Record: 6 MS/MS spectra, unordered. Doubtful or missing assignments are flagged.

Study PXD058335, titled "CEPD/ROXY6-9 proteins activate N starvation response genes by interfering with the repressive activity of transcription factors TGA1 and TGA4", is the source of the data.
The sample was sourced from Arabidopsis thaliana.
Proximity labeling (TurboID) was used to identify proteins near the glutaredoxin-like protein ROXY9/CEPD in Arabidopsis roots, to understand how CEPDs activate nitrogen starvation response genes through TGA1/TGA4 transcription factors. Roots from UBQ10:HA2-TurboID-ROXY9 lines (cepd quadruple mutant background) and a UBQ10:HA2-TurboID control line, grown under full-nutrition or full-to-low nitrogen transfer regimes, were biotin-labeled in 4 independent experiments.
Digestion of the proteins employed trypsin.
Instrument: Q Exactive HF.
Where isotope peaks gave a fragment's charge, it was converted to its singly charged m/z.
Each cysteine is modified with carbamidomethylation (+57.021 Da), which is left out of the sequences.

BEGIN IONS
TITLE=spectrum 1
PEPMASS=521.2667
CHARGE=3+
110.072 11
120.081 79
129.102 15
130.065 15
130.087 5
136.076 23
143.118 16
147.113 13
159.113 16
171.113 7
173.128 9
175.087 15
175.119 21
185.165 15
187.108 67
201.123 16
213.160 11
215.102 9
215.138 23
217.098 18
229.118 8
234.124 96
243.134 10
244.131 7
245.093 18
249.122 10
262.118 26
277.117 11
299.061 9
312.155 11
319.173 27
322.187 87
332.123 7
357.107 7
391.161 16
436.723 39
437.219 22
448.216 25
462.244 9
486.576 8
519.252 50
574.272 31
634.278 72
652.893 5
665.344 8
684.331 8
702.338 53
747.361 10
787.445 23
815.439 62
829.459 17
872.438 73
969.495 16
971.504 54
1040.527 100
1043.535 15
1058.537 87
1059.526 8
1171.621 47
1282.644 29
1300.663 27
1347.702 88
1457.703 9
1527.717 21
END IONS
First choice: NFELSVGIQHDFR
Confidence in the match: 0.90
Mass error: +6.3 ppm
Intensity explained: 63%
Precursor neutral mass: 1560.778 Da
Matched peaks: 110.072 (Imm-H), 120.081 (Imm-F), 143.118 (int. GI-CO), 159.113 (int. SV-CO), 171.113 (int. GI), 173.128 (int. LS-CO), 175.119 (y1), 187.108 (int. SV), 201.123 (int. LS), 215.138 (int. EL-CO), 234.124 (a2), 243.134 (int. EL), 244.131 (int. SVG), 245.093 (b2-NH3), 249.122 (int. FE-CO), 262.118 (b2), 277.117 (int. FE), 322.187 (y2), 391.161 (b3), 436.723 (y7++), 437.219 (y3), 574.272 (y4), 702.338 (y5), 747.361 (b7), 872.438 (y7), 971.504 (y8), 1040.527 (y9-H2O), 1058.537 (y9), 1171.621 (y10), 1282.644 (y11-H2O), 1300.663 (y11)

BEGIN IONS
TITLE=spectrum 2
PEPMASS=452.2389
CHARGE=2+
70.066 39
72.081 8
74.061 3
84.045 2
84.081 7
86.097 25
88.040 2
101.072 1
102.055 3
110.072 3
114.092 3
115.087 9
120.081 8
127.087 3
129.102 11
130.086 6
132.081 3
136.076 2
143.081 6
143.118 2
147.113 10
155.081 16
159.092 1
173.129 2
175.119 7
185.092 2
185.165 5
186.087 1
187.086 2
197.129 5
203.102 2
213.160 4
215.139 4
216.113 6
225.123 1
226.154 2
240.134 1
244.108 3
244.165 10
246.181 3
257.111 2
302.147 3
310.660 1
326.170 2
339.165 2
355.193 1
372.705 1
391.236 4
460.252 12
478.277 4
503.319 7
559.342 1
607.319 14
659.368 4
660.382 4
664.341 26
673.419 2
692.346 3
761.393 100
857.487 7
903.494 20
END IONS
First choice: AAPGFGLDR
Confidence in the match: 0.70
Precursor neutral mass: 902.463 Da
Matched peaks: 70.066 (Imm-P), 86.097 (Imm-L/I), 88.040 (Imm-D), 115.087 (a2), 120.081 (Imm-F), 127.087 (int. PG-CO), 143.081 (b2), 155.081 (int. PG), 175.119 (y1), 240.134 (b3), 460.252 (y4), 607.319 (y5), 664.341 (y6), 761.393 (y7)

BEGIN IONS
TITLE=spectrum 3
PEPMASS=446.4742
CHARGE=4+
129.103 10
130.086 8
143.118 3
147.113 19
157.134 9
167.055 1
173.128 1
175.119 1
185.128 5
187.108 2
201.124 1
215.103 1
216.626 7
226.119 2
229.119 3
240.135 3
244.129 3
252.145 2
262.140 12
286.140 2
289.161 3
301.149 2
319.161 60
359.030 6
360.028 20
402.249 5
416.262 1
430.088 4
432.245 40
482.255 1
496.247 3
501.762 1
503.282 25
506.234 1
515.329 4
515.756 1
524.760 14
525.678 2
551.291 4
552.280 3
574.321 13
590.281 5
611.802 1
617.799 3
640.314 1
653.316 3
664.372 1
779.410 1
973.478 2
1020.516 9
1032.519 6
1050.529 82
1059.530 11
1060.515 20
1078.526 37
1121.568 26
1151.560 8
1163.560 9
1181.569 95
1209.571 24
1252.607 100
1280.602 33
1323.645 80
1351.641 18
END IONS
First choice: no reliable match
Precursor neutral mass: 1781.868 Da

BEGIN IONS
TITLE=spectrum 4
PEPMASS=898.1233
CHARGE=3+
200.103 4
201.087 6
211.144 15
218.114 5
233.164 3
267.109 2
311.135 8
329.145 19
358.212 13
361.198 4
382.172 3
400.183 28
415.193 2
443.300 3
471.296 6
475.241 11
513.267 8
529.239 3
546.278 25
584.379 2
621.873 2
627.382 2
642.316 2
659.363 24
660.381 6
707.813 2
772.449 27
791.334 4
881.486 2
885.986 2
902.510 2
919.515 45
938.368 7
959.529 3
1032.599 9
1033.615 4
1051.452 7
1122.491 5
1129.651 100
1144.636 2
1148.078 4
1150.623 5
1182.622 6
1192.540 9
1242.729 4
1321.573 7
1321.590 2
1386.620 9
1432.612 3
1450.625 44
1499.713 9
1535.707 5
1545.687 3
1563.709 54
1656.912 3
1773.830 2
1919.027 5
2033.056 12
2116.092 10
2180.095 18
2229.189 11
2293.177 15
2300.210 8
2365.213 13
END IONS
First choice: no reliable match
Precursor neutral mass: 2691.348 Da

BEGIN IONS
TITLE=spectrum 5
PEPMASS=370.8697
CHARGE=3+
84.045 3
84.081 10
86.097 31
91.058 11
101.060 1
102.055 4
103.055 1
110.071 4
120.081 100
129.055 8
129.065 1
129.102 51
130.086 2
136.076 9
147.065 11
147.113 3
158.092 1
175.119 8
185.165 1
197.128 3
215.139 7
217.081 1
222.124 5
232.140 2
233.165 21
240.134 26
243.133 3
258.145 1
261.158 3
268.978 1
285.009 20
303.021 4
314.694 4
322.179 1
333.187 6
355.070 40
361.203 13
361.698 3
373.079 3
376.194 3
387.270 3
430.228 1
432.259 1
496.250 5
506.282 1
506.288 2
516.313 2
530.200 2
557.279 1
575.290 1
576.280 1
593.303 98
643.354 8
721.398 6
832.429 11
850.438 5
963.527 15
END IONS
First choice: FLEKPYTGR
Confidence in the match: 0.99
Mass error: +0.3 ppm
Intensity explained: 65%
Precursor neutral mass: 1109.587 Da
Matched peaks: 84.045 (Imm-E-H2O), 84.081 (Imm-K-NH3), 86.097 (Imm-L/I), 102.055 (Imm-E), 120.081 (Imm-F), 136.076 (Imm-Y), 158.092 (y1-NH3), 175.119 (y1), 215.139 (int. LE-CO), 232.140 (y2), 233.165 (a2), 240.134 (int. EK-H2O), 243.133 (int. LE), 258.145 (int. EK), 261.158 (b2), 333.187 (y3), 361.203 (y6++), 496.250 (y4), 575.290 (y5-H2O), 576.280 (y5-NH3), 593.303 (y5), 721.398 (y6), 832.429 (y7-H2O), 850.438 (y7), 963.527 (y8)

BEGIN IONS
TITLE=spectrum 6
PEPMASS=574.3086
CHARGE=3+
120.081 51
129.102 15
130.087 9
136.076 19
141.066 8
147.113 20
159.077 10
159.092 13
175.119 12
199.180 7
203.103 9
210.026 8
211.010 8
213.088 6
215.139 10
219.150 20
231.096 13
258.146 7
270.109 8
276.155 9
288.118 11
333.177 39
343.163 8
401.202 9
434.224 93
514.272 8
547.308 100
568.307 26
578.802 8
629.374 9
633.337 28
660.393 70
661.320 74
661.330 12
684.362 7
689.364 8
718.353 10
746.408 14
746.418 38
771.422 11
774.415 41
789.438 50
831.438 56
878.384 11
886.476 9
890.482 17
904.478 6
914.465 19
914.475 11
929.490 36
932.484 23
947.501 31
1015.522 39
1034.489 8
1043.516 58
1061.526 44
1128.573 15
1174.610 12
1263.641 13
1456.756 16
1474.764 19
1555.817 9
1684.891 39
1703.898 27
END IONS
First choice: FVREELGTELLTGEK
Confidence in the match: 0.99
Mass error: -0.2 ppm
Intensity explained: 73%
Precursor neutral mass: 1719.904 Da
Matched peaks: 120.081 (Imm-F), 129.102 (y1-H2O), 130.087 (y1-NH3), 141.066 (int. GT-H2O), 147.113 (y1), 159.077 (int. GT), 203.103 (int. TE-CO), 213.088 (int. TE-H2O), 215.139 (int. LT), 219.150 (a2), 231.096 (int. TE), 258.146 (y2-H2O), 270.109 (int. GTE-H2O), 276.155 (y2), 288.118 (int. GTE), 333.177 (y3), 401.202 (int. ELGT), 434.224 (y4), 514.272 (b4-H2O), 547.308 (y5), 568.307 (parent-H2O+++), 578.802 (b10-H2O++), 633.337 (a5), 660.393 (y6), 661.330 (b5), 746.418 (a6), 771.422 (y7-H2O), 774.415 (b6), 789.438 (y7), 831.438 (b7), 890.482 (y8), 914.475 (b8-H2O), 929.490 (y9-H2O), 932.484 (b8), 947.501 (y9), 1043.516 (b9-H2O), 1061.526 (b9), 1174.610 (b10), 1456.756 (y13-H2O), 1474.764 (y13)